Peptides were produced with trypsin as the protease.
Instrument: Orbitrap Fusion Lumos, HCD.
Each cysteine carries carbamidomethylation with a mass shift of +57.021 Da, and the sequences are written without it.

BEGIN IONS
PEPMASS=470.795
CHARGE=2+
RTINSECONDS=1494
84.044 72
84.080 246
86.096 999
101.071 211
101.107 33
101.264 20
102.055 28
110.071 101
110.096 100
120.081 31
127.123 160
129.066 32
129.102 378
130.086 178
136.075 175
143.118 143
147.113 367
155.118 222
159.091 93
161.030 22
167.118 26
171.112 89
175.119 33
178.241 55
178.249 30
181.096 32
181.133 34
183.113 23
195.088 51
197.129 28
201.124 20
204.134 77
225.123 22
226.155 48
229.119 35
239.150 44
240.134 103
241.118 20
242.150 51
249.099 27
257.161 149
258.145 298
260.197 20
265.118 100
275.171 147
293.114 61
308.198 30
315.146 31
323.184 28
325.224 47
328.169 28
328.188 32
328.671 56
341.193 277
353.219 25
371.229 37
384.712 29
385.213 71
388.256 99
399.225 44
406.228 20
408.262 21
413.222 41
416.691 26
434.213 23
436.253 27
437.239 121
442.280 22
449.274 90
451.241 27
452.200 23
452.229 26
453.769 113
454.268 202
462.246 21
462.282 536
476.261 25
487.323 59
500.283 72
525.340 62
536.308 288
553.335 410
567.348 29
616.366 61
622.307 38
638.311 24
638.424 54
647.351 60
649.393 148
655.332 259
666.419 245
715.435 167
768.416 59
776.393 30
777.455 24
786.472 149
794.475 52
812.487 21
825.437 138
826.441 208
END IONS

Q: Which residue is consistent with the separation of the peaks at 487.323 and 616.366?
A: With a residue mass of 129.043, glutamate (E) matches the gap of 129.043.

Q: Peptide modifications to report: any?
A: Yes, record an acetaldehyde adduct on the N-terminus.

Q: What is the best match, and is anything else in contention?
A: [+26.0157]-KAVEVLQK 90%

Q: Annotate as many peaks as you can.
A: 84.04 Imm-E-H2O, 84.08 Imm-K-NH3, 86.10 Imm-L/I, 101.07 Imm-Q, 101.11 Imm-K, 102.06 Imm-E, 127.12 a1, 129.10 y1-H2O, 130.09 y1-NH3, 143.12 internal AV-CO, 147.11 y1, 155.12 b1, 171.11 internal AV, 201.12 internal VE-CO, 226.16 b2, 229.12 internal VE, 242.15 internal LQ, 257.16 y2-H2O, 258.15 y2-NH3, 275.17 y2, 308.20 b3-NH3, 325.22 b3, 328.19 internal VEV, 371.23 y3-NH3, 388.26 y3, 399.23 internal AVEV, 436.25 b4-H2O, 437.24 b4-NH3, 454.27 b4, 462.28 parent-NH3^2, 487.32 y4, 525.34 a5, 536.31 b5-NH3, 553.34 b5, 616.37 y5, 638.42 a6, 649.39 b6-NH3, 666.42 b6, 715.44 y6, 777.46 b7-NH3, 786.47 y7, 794.48 b7

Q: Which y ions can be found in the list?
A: y1, y2, y3, y4, y5, y6 and y7.

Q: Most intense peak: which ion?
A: m/z 86.096 represents Imm-L/I, namely the immonium ion of leucine or isoleucine.